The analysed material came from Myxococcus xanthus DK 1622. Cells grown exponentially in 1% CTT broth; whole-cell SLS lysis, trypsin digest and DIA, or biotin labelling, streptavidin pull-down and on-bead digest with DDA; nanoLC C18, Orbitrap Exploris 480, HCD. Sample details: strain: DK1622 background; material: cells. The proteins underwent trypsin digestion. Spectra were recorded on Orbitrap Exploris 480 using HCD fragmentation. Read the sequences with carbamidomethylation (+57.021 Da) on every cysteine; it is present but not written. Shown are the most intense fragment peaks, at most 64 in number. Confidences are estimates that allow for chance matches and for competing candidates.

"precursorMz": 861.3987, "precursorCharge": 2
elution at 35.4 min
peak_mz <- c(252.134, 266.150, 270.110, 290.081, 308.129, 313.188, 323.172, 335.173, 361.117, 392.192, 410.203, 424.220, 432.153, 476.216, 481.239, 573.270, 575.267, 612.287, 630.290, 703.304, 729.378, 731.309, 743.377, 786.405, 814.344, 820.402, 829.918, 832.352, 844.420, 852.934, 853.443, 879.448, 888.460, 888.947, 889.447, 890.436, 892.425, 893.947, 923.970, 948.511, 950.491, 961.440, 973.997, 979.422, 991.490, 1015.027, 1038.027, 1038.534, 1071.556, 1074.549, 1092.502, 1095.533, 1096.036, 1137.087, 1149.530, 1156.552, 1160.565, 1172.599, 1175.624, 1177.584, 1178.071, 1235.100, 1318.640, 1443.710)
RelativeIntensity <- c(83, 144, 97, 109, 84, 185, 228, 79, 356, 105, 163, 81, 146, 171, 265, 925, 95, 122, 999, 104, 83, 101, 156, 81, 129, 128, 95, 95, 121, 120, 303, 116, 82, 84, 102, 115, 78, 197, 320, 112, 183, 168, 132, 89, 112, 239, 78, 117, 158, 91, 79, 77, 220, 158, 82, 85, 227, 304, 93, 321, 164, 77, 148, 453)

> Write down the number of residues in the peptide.
Length: 17 residues.

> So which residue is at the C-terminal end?
That is methionine (M).

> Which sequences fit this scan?
ACEAEGLTFIGPPASAM
Reliability: secure

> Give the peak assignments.
252.134	GPP internal
266.150	PPA internal
308.129	y3
323.172	GPPA internal
361.117	b3
424.220	PPASA internal
432.153	b4
476.216	y5
573.270	y6
612.287	y7-H2O
630.290	y7
703.304	a7
731.309	b7
743.377	y8
814.344	b8-H2O
832.352	b8
890.436	y9
979.422	b9
991.490	y10
1092.502	b10
1149.530	b11

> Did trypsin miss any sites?
No missed cleavages.